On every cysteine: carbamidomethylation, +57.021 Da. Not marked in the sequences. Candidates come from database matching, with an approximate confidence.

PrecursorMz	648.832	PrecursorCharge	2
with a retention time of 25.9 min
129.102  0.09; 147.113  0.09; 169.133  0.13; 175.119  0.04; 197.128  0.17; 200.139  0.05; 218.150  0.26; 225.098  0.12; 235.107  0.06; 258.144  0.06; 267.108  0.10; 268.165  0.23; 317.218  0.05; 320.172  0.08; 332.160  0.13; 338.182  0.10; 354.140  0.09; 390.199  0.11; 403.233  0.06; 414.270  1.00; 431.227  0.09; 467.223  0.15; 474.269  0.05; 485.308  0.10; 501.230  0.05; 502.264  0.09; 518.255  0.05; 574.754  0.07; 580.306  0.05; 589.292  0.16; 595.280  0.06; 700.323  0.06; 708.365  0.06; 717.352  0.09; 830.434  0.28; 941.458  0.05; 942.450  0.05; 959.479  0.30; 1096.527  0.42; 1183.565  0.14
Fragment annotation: {"129.102": "y1-H2O", "147.113": "y1", "225.098": "int SH", "258.144": "y2-H2O", "267.108": "int HE", "320.172": "b3-H2O", "338.182": "b3", "354.140": "int SHE", "390.199": "y3", "467.223": "b4", "501.230": "y4-NH3", "518.255": "y4", "580.306": "b5", "589.292": "y5", "700.323": "y6-NH3", "708.365": "b6", "717.352": "y6", "830.434": "y7", "941.458": "y8-H2O", "942.450": "y8-NH3", "959.479": "y8", "1096.527": "y9", "1183.565": "y10"}
Candidate: ISHELQAQNEK [near certain, 99%]
Mods: none
Molecular formula: C54H89N17O20
Calculated monoisotopic mass: 1295.6470 Da
Bond coverage: 9 of 10
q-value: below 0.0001
Order not shown by the fragments: N9-E10

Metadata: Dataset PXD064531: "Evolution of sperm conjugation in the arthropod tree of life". For digestion, trypsin was used. What were the spectra measured on? Orbitrap Fusion Lumos.